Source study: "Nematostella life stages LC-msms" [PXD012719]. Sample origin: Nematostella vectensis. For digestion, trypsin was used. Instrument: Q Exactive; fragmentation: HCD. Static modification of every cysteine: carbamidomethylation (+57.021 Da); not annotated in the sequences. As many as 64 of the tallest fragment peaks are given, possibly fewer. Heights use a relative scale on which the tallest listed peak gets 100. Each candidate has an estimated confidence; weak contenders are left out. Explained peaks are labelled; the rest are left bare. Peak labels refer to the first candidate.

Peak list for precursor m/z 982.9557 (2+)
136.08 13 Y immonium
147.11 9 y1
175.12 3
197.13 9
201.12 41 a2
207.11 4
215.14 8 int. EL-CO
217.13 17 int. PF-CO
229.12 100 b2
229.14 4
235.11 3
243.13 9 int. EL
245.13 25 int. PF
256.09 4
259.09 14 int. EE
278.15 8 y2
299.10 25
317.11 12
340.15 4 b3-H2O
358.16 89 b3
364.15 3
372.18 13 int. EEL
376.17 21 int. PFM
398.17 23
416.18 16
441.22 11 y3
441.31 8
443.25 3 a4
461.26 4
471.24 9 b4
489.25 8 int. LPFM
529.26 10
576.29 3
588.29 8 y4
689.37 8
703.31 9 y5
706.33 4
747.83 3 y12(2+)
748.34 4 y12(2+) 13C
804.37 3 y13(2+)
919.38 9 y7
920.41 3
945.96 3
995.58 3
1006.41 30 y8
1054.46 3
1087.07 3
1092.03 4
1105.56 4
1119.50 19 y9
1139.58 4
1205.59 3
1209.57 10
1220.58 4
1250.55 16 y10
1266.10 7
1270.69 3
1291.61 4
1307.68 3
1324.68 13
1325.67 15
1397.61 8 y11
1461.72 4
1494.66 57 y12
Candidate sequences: {"VEELPFMISSEDFYMK": "near certain, 99%"}
Calculated monoisotopic mass: 1963.8947 Da | Bonds covered: 13 of 15 | Protein match: JmjC domain-containing protein (NEMVEDRAFT_v1g242274, A7S1Y1) | Position in protein: 86-101 | Species: Nematostella vectensis | Measured neutral mass: 1963.897 Da | Order not shown by the fragments: V1-E2, S10-E11